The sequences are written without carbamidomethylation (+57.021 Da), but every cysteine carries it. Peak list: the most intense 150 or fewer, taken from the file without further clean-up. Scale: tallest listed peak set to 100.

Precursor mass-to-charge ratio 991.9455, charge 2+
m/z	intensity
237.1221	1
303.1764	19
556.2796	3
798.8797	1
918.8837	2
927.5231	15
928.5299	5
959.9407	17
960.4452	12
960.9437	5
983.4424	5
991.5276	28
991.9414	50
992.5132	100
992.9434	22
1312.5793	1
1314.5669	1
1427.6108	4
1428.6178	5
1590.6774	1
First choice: TYKFEGEARDN[+0.9840]DYM[+15.9949]VK [0.85]
Matched intensity: 36% | Cleavages seen: 5 of 15 | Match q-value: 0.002 | Order not shown by the fragments: T1-E5, G6-N11, M14-V15
Peak assignments:
* 556.2796 = y4
* 1314.5669 = y11
* 1312.5793 = b11
* 1427.6108 = b12
* 1590.6774 = b13
* 918.8837 = b15++
* 237.1221 = a2
* 959.9407 = precursor-CH4SO++
* 983.4424 = precursor-NH3++
* 991.9414 = precursor++
* 960.4452 = precursor-CH4SO++ isotope
* 960.9437 = precursor-CH4SO++ 2nd isotope
* 1428.6178 = b12 isotope

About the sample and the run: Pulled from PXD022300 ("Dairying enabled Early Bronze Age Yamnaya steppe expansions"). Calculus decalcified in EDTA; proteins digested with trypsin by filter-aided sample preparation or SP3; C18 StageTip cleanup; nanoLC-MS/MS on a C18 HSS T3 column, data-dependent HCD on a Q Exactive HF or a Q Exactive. Sample details: organism: Homo sapiens; material: dental calculus (ancient). Digestion enzyme: trypsin. The mass spectrometer was Q Exactive HF.